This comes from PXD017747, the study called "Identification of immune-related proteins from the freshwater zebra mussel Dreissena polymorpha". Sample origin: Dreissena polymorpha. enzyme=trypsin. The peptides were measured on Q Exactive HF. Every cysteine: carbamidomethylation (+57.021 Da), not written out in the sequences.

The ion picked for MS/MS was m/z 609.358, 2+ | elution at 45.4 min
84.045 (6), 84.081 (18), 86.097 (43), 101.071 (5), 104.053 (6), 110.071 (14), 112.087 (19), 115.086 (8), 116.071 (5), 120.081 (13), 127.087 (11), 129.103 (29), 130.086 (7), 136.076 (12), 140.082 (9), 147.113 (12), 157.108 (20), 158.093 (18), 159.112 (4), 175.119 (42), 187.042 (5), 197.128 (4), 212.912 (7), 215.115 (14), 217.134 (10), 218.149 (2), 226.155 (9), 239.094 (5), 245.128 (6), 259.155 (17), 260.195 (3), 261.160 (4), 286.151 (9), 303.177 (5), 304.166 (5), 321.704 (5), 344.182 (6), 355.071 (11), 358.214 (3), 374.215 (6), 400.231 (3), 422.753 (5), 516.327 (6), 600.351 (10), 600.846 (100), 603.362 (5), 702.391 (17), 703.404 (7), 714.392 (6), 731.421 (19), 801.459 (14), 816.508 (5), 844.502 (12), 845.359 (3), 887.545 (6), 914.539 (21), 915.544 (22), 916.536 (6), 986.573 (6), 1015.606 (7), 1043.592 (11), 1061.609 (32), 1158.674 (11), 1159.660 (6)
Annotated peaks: 175.119 -> y1 +R, 303.177 -> y3 +AG, 374.215 -> y4 +A, 702.391 -> y7 +SQL, 801.459 -> y8 +V, 914.539 -> y9 +L, 1061.609 -> y10 +F, 516.327 -> b4, 603.362 -> b5 +S, 731.421 -> b6 +Q, 844.502 -> b7 +L, 422.753 -> b7++, 915.544 -> b8 +A, 986.573 -> b9 +A, 1043.592 -> b10 +G, 157.108 -> y1-H2O, 158.093 -> y1-NH3, 215.115 -> y2-NH3, 286.151 -> y3-NH3, 400.231 -> b3-NH3, 714.392 -> b6-NH3, 816.508 -> a7, 887.545 -> a8, 1015.606 -> a10, 600.351 -> parent-H2O++, 600.846 -> parent-NH3++, 261.160 -> internal FL, 84.045 -> imm. Q-NH3, 86.097 -> imm. L/I, 101.071 -> imm. Q, 112.087 -> imm. R-NH3, 120.081 -> imm. F
Matches:
- RFLVSQLAAGR | almost certain, 99%
Modified residues: none
Calculated monoisotopic mass: 1216.7040 Da
Share of listed intensity explained: 66%
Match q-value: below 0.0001
Observed mass: 1216.701 Da
Order not fixed by the main ion series: none